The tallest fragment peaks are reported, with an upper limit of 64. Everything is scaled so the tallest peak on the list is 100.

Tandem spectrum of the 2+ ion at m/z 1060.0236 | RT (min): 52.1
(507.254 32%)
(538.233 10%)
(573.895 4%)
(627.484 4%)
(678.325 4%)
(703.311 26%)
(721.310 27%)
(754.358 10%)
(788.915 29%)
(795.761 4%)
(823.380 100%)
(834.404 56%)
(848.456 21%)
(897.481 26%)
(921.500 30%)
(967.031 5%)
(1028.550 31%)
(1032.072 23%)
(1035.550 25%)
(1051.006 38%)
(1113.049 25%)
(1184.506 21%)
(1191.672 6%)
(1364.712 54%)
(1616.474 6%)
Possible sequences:
  YGGSGLDAISYVIAM(ox)EEISK (low, 60%)
Neutral mass: 2118.033 Da
Peak labels: 823.380: y7, 834.404: b9, 1051.006: prec-H2O 2+, 721.310: b8, 703.311: b8-H2O, 1035.550: y9

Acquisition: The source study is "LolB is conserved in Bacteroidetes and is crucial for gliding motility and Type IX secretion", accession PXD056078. Sample origin: Flavobacterium johnsoniae. The peptides result from digestion with trypsin. Recorded on timsTOF Pro.